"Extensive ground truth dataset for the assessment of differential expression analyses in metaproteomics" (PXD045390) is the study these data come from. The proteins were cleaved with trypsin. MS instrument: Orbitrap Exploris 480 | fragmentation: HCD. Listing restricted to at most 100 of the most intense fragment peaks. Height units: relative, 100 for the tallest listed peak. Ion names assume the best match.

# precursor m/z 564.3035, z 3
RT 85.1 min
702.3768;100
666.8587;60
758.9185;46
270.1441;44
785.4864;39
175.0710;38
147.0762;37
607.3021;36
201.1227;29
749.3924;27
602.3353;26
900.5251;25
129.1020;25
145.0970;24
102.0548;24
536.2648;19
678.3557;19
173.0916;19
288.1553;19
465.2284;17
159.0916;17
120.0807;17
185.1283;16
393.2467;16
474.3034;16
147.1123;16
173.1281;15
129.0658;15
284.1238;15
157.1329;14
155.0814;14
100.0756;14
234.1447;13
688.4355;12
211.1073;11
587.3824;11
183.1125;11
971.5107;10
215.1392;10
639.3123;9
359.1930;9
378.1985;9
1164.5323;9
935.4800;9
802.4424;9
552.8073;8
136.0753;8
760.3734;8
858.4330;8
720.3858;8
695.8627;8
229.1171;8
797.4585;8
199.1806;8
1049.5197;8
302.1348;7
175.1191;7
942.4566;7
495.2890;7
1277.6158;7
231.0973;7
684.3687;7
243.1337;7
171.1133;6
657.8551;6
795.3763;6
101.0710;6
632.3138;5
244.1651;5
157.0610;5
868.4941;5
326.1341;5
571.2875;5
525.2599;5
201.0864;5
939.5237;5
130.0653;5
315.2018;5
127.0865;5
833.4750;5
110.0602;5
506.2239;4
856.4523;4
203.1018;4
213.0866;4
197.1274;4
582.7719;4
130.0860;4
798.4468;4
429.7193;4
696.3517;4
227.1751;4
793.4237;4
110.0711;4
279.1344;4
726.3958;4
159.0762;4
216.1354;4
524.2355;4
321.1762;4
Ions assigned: 147.1123 is y1 +K | 234.1447 is y2 +S | 321.1762 is y3 +S | 378.1985 is y4 +G | 465.2284 is y5 +S | 536.2648 is y6 +A | 607.3021 is y7 +A | 720.3858 is y8 +L | 833.4750 is y9 +L | 495.2890 is y10²⁺ +R | 552.8073 is y11²⁺ +D | 602.3353 is y12²⁺ +V | 666.8587 is y13²⁺ +E | 702.3768 is y14²⁺ +A | 758.9185 is y15²⁺ +L | 802.4424 is y16²⁺ +S | 175.0710 is b2 +SS | 288.1553 is b3 +L | 359.1930 is b4 +A | 858.4330 is b8 | 429.7193 is b8²⁺ | 971.5107 is b9 +L | 129.1020 is y1-H2O | 130.0860 is y1-NH3 | 216.1354 is y2-H2O | 657.8551 is y13-H2O²⁺ | 793.4237 is y16-H2O²⁺ | 157.0610 is b2-H2O | 270.1441 is b3-H2O | 147.0762 is a2 | 157.1329 is int LA-CO | 159.0762 is int AS | 173.1281 is int SL-CO | 183.1125 is int SL-H2O | 185.1283 is int LA | 199.1806 is int LL-CO | 201.0864 is int AE | 201.1227 is int SL | 211.1073 is int EV-H2O | 227.1751 is int LL | 229.1171 is int EV | 102.0548 is Imm-E
Rank 1: SSLAEVDRLLAASGSSK
Conf.: 0.99
PTMs: none | Chemical formula: C70H123N21O27 | Precursor error: -0.6 ppm | Intensity explained: 58% | Cleavages seen: 16 of 16 | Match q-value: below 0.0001 | Neutral mass: 1689.889 Da | Order taken from the database: none
Likely also present: ATEILDNWADYRPK [z=3] - 173.0916 is b2 | 244.1651 is y2 | 302.1348 is b3 | 678.3557 is y5 | 749.3924 is y6 | 1049.5197 is y8